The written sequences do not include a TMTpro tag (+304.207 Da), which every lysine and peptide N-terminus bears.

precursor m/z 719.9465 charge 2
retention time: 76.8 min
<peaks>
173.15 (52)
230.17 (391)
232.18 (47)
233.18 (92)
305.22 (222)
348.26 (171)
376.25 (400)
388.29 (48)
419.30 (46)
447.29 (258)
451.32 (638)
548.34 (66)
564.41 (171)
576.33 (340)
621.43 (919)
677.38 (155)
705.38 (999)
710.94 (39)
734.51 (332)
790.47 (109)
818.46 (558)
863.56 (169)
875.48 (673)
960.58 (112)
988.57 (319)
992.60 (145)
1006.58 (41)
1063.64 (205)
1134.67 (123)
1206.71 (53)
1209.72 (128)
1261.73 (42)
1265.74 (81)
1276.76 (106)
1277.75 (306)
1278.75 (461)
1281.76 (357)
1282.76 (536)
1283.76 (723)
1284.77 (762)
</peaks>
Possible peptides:
#1 AAEEIGIK: very strong
Chemical formula: C52[13C]14H113N11[15N]4O19 | Theoretical neutral mass: 1437.8688 Da | Precursor error: +6.7 ppm | Share of listed intensity explained: 62% | Backbone bonds with an ion: 7 of 7 | Protein: C-1-tetrahydrofolate synthase, cytoplasmic (Mthfd1, Q922D8) | Organism: Mus musculus
Identified fragments: 451.32 = y1 | 564.41 = y2 | 621.43 = y3 | 734.51 = y4 | 863.56 = y5 | 992.60 = y6 | 1063.64 = y7 | 376.25 = b1 | 447.29 = b2 | 576.33 = b3 | 705.38 = b4 | 818.46 = b5 | 875.48 = b6 | 988.57 = b7 | 348.26 = a1 | 419.30 = a2 | 548.34 = a3 | 677.38 = a4 | 790.47 = a5 | 960.58 = a7 | 710.94 = p-18^2 | 305.22 = cleaved tag

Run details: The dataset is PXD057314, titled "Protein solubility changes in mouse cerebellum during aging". Species of origin: Mus musculus. Sample details: run type: fraction series; material: cerebellum; fraction: 64. Enzymatic digestion was performed using trypsin. Spectra from Orbitrap Exploris 480, fragmentation method HCD.